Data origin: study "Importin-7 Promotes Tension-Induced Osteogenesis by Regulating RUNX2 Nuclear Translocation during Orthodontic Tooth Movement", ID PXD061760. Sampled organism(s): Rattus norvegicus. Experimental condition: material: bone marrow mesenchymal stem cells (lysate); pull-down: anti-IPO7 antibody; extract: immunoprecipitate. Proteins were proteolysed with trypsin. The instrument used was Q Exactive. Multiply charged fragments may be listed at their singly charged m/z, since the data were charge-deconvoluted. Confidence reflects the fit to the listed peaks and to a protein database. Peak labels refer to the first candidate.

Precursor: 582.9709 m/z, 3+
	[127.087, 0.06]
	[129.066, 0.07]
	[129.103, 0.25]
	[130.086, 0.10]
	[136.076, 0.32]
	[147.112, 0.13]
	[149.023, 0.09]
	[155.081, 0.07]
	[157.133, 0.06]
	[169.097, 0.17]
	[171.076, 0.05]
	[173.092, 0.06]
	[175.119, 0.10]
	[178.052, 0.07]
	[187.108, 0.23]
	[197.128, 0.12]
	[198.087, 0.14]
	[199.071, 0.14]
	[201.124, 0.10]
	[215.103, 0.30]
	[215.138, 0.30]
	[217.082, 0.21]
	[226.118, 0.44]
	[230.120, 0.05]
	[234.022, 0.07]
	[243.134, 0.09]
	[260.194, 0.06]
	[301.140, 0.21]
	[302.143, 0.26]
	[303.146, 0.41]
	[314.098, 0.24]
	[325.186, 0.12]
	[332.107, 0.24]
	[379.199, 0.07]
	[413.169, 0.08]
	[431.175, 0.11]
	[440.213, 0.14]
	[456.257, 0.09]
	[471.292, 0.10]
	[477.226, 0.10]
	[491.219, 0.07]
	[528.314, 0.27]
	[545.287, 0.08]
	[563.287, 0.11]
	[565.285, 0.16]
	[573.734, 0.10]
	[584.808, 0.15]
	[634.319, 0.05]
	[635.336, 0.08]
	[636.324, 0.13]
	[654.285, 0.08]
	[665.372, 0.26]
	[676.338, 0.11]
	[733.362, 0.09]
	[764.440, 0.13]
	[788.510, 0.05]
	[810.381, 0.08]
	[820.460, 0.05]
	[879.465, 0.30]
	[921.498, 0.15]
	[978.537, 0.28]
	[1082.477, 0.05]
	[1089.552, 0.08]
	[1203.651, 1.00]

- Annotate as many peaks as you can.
  - 129.103: y1-H2O+
- 130.086: y1-NH3+
- 147.112: y1+
- 187.108: a2+
- 215.103: b2+
- 260.194: y2+
- 314.098: internal DTD-H2O
- 325.186: internal PQV
- 332.107: internal DTD
- 413.169: b4-H2O+
- 431.175: b4+
- 440.213: internal PQVD
- 471.292: y4+
- 528.314: y5+
- 545.287: y10-NH3++
- 665.372: y6+
- 676.338: internal PQVDVH
- 764.440: y7+
- 879.465: y8+
- 978.537: y9+
- 1203.651: y11+

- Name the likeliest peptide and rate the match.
  VDTDIPQVDVHGPNLK (confident)

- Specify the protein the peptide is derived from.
  AHNAK nucleoprotein (Ahnak, A0ABK0LFP9), residues 763 to 778.

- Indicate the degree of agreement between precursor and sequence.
  Computed m/z 582.9722, giving -2.3 ppm error.